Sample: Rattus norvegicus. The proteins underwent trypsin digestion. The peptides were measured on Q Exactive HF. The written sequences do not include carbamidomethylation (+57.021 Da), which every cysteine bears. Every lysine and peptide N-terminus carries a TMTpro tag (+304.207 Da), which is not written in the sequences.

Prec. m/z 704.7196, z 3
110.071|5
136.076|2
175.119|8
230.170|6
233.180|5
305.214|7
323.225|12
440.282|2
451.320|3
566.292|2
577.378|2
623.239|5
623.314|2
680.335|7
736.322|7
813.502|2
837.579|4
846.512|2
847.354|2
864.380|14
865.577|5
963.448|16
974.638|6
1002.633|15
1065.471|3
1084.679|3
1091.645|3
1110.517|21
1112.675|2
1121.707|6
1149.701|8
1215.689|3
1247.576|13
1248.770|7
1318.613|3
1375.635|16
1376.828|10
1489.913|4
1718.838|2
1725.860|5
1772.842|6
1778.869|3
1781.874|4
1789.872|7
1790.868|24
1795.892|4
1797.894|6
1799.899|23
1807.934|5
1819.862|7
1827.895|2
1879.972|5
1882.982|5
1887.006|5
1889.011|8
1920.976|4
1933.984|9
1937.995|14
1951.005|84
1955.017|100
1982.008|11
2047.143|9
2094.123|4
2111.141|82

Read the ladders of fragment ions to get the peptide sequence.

The precursor, m/z 704.7196 with charge state 3+, has neutral mass 2111.137 Da.

y ions: C-terminus first, starting mass water plus a proton (19.018):
y1 175.119: +156.101 = R
y? 623.239: +448.120 = a gap, left open
y? 736.322: +113.083 = L/I
y? 864.380: +128.058 = Q
y? 963.448: +99.068 = V
y? 1110.517: +147.069 = F
y? 1247.576: +137.059 = H
y? 1318.613: +71.037 = A
y? 1375.635: +57.022 = G
How far from the last y ion to MH+? 736.51 = K(+304.21) with the terminal +304.21

b series from the N-terminal end, starting value H+ (1.007):
b? 865.577: +864.570 = a gap, perhaps K(+304.21) + Q, after taking off the terminal +304.21
b? 1002.633: +137.056 = H
b? 1149.701: +147.068 = F
b? 1248.770: +99.069 = V
b? 1376.828: +128.058 = Q
b? 1489.913: +113.085 = L/I

Sequence with mass gaps: KGAHFVQL[448.120]R. Any L could be I.

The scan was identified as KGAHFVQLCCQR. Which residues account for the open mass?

The gap of 448.120 is C(cam)C(cam)Q, calculated 448.120.
Peptide mass: 2111.138 Da (calculated).

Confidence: very high
Fragment ions:
175.12  y1 +R
623.24  y4 +CCQ
736.32  y5 +L
864.38  y6 +Q
963.45  y7 +V
1110.52  y8 +F
1247.58  y9 +H
1318.61  y10 +A
1375.64  y11 +G
865.58  b3 +KGA
1002.63  b4 +H
1149.70  b5 +F
1248.77  b6 +V
1376.83  b7 +Q
1489.91  b8 +L
847.35  y6-NH3
837.58  a3
974.64  a4
1121.71  a5
110.07  imm. H
305.21  whole tag